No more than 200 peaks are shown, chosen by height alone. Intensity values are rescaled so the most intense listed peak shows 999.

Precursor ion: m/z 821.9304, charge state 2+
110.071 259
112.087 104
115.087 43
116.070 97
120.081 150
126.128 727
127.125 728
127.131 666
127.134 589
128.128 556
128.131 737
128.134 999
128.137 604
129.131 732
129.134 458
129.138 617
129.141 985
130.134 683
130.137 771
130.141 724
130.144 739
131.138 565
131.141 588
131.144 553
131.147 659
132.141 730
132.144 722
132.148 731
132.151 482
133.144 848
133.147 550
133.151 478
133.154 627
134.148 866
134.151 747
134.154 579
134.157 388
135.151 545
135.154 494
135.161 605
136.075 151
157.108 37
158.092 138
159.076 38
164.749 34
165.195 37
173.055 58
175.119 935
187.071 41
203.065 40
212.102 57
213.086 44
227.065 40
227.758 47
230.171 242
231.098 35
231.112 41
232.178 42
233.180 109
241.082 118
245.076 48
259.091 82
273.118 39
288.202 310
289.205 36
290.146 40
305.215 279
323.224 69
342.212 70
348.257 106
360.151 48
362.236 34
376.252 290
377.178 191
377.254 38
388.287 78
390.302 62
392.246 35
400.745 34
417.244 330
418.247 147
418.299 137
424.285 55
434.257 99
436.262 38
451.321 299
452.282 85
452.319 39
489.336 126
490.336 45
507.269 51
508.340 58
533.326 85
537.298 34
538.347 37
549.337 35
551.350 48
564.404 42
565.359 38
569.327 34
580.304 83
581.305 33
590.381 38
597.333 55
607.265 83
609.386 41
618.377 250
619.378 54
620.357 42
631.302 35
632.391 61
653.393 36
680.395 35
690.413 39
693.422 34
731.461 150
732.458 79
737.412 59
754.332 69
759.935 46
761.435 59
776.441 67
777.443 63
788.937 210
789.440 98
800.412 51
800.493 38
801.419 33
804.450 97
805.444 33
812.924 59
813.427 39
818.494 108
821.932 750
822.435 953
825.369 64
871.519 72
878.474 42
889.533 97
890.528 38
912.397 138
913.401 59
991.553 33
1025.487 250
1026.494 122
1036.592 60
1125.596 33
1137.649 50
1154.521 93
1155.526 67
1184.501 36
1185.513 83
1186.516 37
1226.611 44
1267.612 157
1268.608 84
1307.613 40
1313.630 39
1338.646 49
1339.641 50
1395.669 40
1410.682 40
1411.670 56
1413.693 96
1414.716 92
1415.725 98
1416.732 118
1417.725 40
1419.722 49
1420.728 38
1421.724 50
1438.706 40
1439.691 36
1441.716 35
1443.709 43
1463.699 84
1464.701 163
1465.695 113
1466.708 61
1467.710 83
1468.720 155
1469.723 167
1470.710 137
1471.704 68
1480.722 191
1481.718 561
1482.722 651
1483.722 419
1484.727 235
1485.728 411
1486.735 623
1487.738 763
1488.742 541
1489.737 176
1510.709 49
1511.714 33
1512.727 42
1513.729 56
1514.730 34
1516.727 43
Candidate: (tmtpro)-ALEISAFTESDR
How sure: very high
Could also be: none
Chemical formula: C65[13C]7H116N16[15N]2O25; Precursor mass error: -4.4 ppm; Cleavages seen: 11 of 11; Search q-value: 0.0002; From protein: RNA-binding protein 26 (RBM26, Q5T8P6); Protein positions: 892-903; Order taken from the database: none
Annotated peaks: 175.119 is y1 | 290.146 is y2 | 377.178 is y3 | 607.265 is y5 | 754.332 is y6 | 825.369 is y7 | 912.397 is y8 | 1025.487 is y9 | 1154.521 is y10 | 1267.612 is y11 | 376.252 is b1 | 489.336 is b2 | 618.377 is b3 | 731.461 is b4 | 818.494 is b5 | 889.533 is b6 | 1036.592 is b7 | 1137.649 is b8 | 1468.720 is b11 | 157.108 is y1-18 | 158.092 is y1-17 | 273.118 is y2-17 | 360.151 is y3-17 | 800.493 is b5-18 | 871.519 is b6-18 | 348.257 is a1 | 590.381 is a3 | 812.924 is prec-18^2+ | 821.932 is prec^2+ | 112.087 is Imm-R-17 | 120.081 is Imm-F | 305.215 is tag ion | 126.128 is reporter ion | 127.125 is reporter ion | 127.131 is reporter ion | 127.134 is reporter ion | 128.128 is reporter ion | 128.131 is reporter ion | 128.134 is reporter ion | 128.137 is reporter ion | 129.131 is reporter ion | 129.134 is reporter ion | 129.138 is reporter ion | 129.141 is reporter ion | 130.134 is reporter ion | 130.137 is reporter ion | 130.141 is reporter ion | 130.144 is reporter ion | 131.138 is reporter ion | 131.141 is reporter ion | 131.144 is reporter ion | 131.147 is reporter ion | 132.141 is reporter ion | 132.144 is reporter ion | 132.148 is reporter ion | 132.151 is reporter ion | 133.144 is reporter ion | 133.147 is reporter ion | 133.151 is reporter ion | 133.154 is reporter ion | 134.148 is reporter ion | 134.151 is reporter ion | 134.154 is reporter ion | 134.157 is reporter ion | 135.151 is reporter ion | 135.154 is reporter ion | 135.161 is reporter ion | 377.254 is b1 iso1 | 490.336 is b2 iso1 | 619.378 is b3 iso1 | 813.427 is prec-18^2+ iso1 | 822.435 is prec^2+ iso1 | 913.401 is y8 iso1 | 1026.494 is y9 iso1 | 1155.526 is y10 iso1 | 1268.608 is y11 iso1 | 1469.723 is b11 iso1

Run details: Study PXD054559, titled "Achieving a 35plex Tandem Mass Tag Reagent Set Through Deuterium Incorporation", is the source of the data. The origin of the sample is Homo sapiens. Conditions of this sample: material: cells. Proteins were cut into peptides with trypsin. These are HCD spectra.